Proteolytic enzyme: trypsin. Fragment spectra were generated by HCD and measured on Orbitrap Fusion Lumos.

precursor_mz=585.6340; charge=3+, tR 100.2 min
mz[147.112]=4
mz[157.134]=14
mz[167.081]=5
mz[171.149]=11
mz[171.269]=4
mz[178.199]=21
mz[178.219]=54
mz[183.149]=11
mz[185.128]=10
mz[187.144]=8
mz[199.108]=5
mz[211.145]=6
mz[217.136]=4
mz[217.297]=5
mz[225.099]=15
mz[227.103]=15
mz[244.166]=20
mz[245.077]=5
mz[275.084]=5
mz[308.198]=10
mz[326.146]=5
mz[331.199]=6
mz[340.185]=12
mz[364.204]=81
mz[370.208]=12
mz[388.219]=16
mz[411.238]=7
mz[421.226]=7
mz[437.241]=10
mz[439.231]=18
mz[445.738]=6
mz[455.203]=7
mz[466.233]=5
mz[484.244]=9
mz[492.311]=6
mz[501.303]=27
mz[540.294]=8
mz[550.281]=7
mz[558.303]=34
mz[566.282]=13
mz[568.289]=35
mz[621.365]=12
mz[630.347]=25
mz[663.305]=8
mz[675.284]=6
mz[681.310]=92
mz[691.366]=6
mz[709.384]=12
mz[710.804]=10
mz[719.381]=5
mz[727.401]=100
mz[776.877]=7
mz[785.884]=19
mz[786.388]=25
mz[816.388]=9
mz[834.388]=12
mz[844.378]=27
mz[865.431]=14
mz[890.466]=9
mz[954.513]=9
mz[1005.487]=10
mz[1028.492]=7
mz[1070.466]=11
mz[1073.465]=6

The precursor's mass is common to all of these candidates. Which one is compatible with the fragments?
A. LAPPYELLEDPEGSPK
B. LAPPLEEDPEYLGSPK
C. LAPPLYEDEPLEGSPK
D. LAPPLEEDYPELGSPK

The answer is D.

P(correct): 0.99
Explained peaks:
ion	m/z
y7	727.40
int PPLEED	681.31
y7++	364.20
y5	501.30
y6	630.35
y14++ iso1	786.39
y2	244.17
y14++	785.88
y4	388.22
int PE	227.10
b8	865.43
a2	157.13
int PPLEE	566.28
b6	621.37
y4-H2O	370.21
y7-H2O	709.38
int PLE	340.19
int PL-CO	183.15
int PPL	308.20
int PPLE	437.24
b2	185.13
y9	1005.49
int PELGS	484.24
y8	890.47
b9	1028.49
y14-H2O++	776.88
int PL	211.15
y8++	445.74
y3	331.20
b5	492.31
int ED	245.08
int PE-CO	199.11
y1	147.11